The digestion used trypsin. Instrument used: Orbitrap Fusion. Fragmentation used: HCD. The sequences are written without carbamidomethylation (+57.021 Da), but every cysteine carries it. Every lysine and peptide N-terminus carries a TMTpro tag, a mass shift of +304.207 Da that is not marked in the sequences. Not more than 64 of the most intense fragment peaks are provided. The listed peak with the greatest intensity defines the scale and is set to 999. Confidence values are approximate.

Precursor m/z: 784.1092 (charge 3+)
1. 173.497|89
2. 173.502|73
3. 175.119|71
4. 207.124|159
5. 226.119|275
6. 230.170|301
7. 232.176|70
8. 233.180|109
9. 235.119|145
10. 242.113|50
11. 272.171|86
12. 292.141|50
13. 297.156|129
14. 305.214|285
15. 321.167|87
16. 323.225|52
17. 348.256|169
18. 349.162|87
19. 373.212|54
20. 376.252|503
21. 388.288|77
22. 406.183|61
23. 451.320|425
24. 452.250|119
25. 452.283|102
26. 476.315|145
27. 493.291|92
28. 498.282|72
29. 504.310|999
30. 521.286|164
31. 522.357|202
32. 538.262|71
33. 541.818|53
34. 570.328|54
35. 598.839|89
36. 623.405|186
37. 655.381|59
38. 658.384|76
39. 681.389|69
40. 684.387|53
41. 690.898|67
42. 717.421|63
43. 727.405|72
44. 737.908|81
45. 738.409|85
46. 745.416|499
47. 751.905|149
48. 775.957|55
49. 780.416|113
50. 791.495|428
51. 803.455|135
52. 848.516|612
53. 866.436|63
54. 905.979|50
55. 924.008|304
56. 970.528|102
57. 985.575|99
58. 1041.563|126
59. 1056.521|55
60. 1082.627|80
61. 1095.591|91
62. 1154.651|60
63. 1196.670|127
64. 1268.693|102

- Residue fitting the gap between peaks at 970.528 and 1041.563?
  The two peaks differ by 71.035; this matches alanine (A), residue mass 71.037.

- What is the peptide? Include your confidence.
  AQPGSPQALGGPHGPATAK
Estimated confidence: 0.99

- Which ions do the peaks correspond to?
  451.320	y1
522.357	y2
623.405	y3
791.495	y5
848.516	y6
985.575	y7
493.291	y7^2
1082.627	y8
541.818	y8^2
570.328	y9^2
1196.670	y10
598.839	y10^2
655.381	y11^2
690.898	y12^2
803.455	y14^2
924.008	y17^2
376.252	b1
504.310	b2
658.384	b4
745.416	b5
970.528	b7
1041.563	b8
1154.651	b9
1268.693	b11
751.905	b13^2
780.416	b14^2
727.405	b5-H2O
905.979	b17-H2O^2
348.256	a1
476.315	a2
717.421	a5
207.124	int(PH-CO)
226.119	int(QP)
235.119	int(PH)
242.113	int(PGS)
292.141	int(GPH)
297.156	int(PQA)
349.162	int(GGPH)
538.262	int(PGSPQA)
305.214	tag ion

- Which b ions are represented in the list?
  b1, b2, b4, b5, b7, b8, b9, b11, b13 and b14.

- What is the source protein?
  Caskin-1 (Caskin1, Q8VHK2), residues 786 to 804.

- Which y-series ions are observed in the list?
  y1, y2, y3, y5, y6, y7, y8, y9, y10, y11, y12, y14 and y17.

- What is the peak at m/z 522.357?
  The m/z 522.357 peak is y2, meaning the last 2 residues (AK), charge 1+.